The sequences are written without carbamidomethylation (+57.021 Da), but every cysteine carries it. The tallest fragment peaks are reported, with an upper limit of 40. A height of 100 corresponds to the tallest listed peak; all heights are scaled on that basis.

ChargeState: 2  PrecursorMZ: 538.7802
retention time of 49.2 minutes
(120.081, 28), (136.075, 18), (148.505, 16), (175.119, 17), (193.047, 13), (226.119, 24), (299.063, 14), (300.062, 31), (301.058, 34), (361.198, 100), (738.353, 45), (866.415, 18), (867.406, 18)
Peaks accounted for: {"y1 +R": 175.119, "y2 +W": 361.198, "y5 +YVD": 738.353, "y6 +Q": 866.415, "internal PQ": 226.119, "imm Y": 136.075}
Possible sequences:
- LPQYVDWR (99%)
Modified residues: none | Molecular formula: C51H73N13O13 | Calculated mass: 1075.5451 Da | Mass error: +0.7 ppm | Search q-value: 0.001 | Source protein: Uncharacterized protein (PROFUN_10420, A0A2P6NE53) | Protein's organism: Planoprotostelium fungivorum | Measured neutral mass: 1075.546 Da | Peptide ends: one end was not made by the enzyme

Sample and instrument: Protease used: trypsin. Mass spectrometer used: Q Exactive HF.